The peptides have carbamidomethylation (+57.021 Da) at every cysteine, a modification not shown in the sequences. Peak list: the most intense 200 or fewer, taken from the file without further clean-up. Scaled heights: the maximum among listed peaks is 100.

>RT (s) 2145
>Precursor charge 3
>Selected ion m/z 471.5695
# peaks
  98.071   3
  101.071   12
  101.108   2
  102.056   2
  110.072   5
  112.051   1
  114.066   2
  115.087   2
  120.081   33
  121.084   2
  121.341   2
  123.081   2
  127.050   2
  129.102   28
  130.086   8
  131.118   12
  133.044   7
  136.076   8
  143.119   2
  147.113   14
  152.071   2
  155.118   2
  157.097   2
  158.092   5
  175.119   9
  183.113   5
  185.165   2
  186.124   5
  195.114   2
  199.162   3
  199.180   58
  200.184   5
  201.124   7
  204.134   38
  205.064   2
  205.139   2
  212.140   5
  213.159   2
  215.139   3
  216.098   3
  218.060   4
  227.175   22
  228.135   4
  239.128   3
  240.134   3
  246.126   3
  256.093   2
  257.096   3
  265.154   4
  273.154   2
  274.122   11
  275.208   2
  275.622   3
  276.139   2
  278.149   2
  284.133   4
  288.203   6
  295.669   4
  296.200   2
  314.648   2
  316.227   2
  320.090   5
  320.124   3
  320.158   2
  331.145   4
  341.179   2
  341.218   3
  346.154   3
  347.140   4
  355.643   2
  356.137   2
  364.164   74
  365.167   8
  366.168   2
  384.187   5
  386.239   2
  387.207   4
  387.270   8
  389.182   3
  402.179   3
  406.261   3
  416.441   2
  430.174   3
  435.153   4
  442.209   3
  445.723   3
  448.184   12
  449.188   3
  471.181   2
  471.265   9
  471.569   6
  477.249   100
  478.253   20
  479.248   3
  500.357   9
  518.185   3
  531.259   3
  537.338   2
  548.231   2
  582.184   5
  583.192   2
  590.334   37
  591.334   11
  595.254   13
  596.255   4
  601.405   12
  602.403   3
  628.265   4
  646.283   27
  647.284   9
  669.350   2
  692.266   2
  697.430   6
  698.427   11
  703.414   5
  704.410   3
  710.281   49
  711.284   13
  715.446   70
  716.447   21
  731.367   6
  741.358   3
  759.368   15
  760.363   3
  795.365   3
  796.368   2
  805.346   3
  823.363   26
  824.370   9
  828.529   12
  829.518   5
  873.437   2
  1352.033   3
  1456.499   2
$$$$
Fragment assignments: y1 +K = 147.11; y2 +G = 204.13; y3 +C = 364.16; y4 +L = 477.25; y4++ = 239.13; y5 +I = 590.33; y5++ = 295.67; y6 +L = 703.41; b2 +KM(ox) = 276.14; b4 +GD = 448.18; b5 +F = 595.25; b6 +D = 710.28; b6++ = 355.64; b7 +L = 823.36; y1-H2O = 129.10; y1-NH3 = 130.09; y2-H2O = 186.12; y3-H2O = 346.15; y3-NH3 = 347.14; b2-CH4SO = 212.14; b4-CH4SO = 384.19; b4-H2O = 430.17; b5-CH4SO = 531.26; b6-CH4SO = 646.28; b6-H2O = 692.27; b7-CH4SO = 759.37; b7-H2O = 805.35; a1 = 101.11; a7 = 795.37; precursor+++ = 471.57; internal LI-CO = 199.18; internal M(ox)G = 205.06; internal CG = 218.06; internal LI = 227.18; internal LC-CO = 246.13; internal LC = 274.12; internal M(ox)GD = 320.09; internal GDF = 320.12; internal LCG = 331.15; internal ILC = 387.21; internal GDFD = 435.15; Imm-F = 120.08; Imm-C(cam) = 133.04; Imm-F iso1 = 121.08; internal LI-CO iso1 = 200.18; y2 iso1 = 205.14; y3 iso1 = 365.17; y3 iso2 = 366.17; b4 iso1 = 449.19; y4 iso1 = 478.25; y5 iso1 = 591.33; b5 iso1 = 596.26; b6-CH4SO iso1 = 647.28; b6 iso1 = 711.28; a7 iso1 = 796.37; b7 iso1 = 824.37
Likeliest peptide: KM(ox)GDFDLILCGK - very strong
Precursor error: +1.9 ppm; Intensity explained: 66%; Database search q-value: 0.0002; Order taken from the database: K1-M2, G3-D4

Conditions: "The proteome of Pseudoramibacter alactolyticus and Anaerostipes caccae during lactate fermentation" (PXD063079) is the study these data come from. The study's record names Anaerostipes caccae and Pseudoramibacter alactolyticus. Sample details: material: cells; time: mid-exponential phase. Digest: trypsin. Spectra from Q Exactive, fragmentation method HCD.